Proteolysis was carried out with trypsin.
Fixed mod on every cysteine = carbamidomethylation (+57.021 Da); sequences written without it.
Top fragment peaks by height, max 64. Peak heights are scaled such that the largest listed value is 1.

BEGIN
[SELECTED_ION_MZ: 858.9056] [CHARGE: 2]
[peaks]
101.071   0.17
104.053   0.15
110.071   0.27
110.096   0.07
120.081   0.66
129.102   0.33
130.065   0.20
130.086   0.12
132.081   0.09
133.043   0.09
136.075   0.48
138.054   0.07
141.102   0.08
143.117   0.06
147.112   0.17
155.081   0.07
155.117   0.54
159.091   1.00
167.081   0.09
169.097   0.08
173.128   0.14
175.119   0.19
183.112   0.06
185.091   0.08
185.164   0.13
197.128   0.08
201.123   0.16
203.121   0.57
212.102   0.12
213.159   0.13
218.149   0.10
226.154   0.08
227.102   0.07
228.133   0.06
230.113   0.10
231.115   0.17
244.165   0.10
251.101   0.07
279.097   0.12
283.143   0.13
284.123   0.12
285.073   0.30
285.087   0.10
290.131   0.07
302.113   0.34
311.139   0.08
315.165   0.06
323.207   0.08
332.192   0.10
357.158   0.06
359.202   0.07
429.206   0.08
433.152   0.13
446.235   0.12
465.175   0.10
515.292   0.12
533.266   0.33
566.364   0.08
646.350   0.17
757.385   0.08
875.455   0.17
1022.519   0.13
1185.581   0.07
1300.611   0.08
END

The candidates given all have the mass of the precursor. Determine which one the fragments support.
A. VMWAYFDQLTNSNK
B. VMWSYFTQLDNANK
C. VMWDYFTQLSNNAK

C, peptide VMWDYFTQLSNNAK. The number of matched b and y ions is 3 for A, 5 for B and 11 for C.

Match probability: 99%
Fragment ions:
immonium Q: 101.071
immonium M: 104.053
immonium F: 120.081
y1-H2O: 129.102
y1-NH3: 130.086
immonium Y: 136.075
y1: 147.112
immonium W: 159.091
y2-NH3: 201.123
a2: 203.121
internal-TQ-H2O: 212.102
y2: 218.149
internal-TQ: 230.113
b2: 231.115
internal-DY-CO: 251.101
internal-DY: 279.097
internal-YF-CO: 283.143
internal-WD: 302.113
internal-YF: 311.139
y3-NH3: 315.165
y3: 332.192
y4-NH3: 429.206
internal-MWD: 433.152
y4: 446.235
internal-WDY: 465.175
y5: 533.266
y6: 646.350
y7-NH3: 757.385
y8: 875.455
y9: 1022.519
y10: 1185.581
y11: 1300.611